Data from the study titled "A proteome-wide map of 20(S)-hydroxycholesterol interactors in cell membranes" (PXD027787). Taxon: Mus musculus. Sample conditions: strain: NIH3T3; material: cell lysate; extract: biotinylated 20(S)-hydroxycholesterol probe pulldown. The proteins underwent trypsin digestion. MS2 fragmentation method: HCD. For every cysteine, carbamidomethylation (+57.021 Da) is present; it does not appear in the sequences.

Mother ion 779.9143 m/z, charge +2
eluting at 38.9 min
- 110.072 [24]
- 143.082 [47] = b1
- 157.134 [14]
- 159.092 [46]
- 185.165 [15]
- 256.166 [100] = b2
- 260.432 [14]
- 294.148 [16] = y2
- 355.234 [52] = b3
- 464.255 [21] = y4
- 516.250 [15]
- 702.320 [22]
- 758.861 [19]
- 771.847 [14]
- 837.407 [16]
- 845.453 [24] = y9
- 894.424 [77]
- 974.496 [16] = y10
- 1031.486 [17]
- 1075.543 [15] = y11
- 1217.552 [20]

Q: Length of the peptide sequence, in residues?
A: 15 residues long.

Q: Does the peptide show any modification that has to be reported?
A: Yes. Mods: carbamylation on the N-terminus and oxidation on M14.

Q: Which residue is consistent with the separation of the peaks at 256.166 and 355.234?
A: Taking the difference yields 99.068, in agreement with valine (V), residue mass 99.068.

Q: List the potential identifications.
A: [+43.0058]-VLVETEGPAGVAVM[+15.9949]K, probability 0.85 / other, probability 0.15

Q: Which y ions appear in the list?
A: y2, y4, y9, y10 and y11.

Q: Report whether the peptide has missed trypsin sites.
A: Count: 0.

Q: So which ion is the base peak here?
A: The ion at m/z 256.166 is b2, corresponding to the first 2 residues (VL), charge 1+.

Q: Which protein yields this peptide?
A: Enoyl-CoA delta isomerase 1, mitochondrial (Eci1, P42125), residues 34 to 48.